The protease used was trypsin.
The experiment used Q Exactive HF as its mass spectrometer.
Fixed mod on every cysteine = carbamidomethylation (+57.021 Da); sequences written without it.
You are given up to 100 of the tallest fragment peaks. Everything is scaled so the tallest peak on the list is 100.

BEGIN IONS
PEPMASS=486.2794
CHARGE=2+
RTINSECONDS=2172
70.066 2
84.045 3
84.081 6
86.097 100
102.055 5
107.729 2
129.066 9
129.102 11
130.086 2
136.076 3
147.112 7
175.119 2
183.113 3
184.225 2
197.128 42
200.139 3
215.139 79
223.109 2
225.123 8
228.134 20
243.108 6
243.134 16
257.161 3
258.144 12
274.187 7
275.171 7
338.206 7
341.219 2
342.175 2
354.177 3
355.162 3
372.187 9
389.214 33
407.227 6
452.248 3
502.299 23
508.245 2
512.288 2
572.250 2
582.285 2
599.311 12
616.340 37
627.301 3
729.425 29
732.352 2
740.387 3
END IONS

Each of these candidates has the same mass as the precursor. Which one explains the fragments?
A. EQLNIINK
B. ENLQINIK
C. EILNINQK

Option C: EILNINQK. Matching the b and y ions to the spectrum gives 1 for A, 1 for B and 7 for C.

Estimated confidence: 99%
Peaks accounted for: 84.045 immonium E-18, 84.081 immonium K-17, 86.097 immonium L/I, 102.055 a1, 129.102 y1-18, 130.086 y1-17, 147.112 y1, 200.139 int LN-28, 215.139 a2, 225.123 b2-18, 228.134 int LN, 243.108 int NQ, 243.134 b2, 257.161 y2-18, 258.144 y2-17, 275.171 y2, 338.206 b3-18, 341.219 int ILN, 342.175 int NIN, 372.187 y3-17, 389.214 y3, 452.248 b4-18, 502.299 y4, 599.311 y5-17, 616.340 y5, 729.425 y6